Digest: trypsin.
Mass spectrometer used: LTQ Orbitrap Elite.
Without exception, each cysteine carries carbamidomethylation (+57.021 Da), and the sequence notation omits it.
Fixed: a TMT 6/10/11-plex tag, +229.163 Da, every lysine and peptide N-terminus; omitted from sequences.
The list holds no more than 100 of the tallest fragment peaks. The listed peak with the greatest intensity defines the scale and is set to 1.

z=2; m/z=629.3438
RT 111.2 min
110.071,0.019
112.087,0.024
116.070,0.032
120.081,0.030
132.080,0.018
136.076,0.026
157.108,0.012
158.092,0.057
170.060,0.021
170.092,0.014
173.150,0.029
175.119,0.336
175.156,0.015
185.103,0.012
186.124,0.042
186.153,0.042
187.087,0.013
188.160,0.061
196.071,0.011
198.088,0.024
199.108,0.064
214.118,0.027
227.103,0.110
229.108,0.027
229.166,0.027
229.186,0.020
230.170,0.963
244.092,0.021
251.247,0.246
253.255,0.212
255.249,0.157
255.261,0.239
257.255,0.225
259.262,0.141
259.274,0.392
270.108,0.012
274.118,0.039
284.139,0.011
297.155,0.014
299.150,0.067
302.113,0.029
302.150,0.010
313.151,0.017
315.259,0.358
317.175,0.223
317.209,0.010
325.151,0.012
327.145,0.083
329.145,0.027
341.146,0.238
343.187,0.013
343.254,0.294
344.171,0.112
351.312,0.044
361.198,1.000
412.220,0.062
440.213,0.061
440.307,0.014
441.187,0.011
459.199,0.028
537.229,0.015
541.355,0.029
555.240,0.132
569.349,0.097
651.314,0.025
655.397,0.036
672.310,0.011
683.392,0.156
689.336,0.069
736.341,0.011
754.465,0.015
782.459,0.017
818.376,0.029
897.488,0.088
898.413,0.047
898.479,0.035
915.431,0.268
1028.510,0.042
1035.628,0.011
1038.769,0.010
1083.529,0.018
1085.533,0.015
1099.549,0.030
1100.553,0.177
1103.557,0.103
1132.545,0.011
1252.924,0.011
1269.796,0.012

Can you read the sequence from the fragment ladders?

The uncharged mass of the precursor at m/z 629.3438 (2+) is 1256.673 Da.

y ions: C-terminus first, starting mass water plus a proton (19.018):
y1 175.119: +156.101 = R
y2 361.198: +186.079 = W
y 689.336: +328.138 = a gap, left open
y 818.376: +129.040 = E
y 915.431: +97.055 = P
Subtracting the last y ion from MH+: 342.25 = L/I with the terminal +229.16

Reading from the N-terminal end, the b series starts at a proton (1.007):
b1 343.254: +342.247 = L/I with the terminal +229.16
b2 440.307: +97.053 = P
b3 569.349: +129.042 = E
b4 683.392: +114.043 = N
b5 782.459: +99.067 = V
b6 897.488: +115.029 = D
Interval from the last b ion to the full peptide (MH+ less H2O): 342.18 = possibly R + W

The peptide that matches is LPENVDWR, with a calculated mass of 1256.672 Da. The ladders do not distinguish L from I.

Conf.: 99%
What each peak is:
mz,ion
175.12,y1
361.20,y2
689.34,y5
818.38,y6
915.43,y7
343.25,b1
440.31,b2
569.35,b3
683.39,b4
782.46,b5
897.49,b6
157.11,y1-18
158.09,y1-17
343.19,y2-18
344.17,y2-17
459.20,y3-17
672.31,y5-17
898.41,y7-17
315.26,a1
541.36,a3
655.40,a4
754.47,a5
329.15,internal-NVD
341.15,internal-PEN
440.21,internal-PENV
555.24,internal-PENVD
112.09,imm(R-17)
230.17,intact tag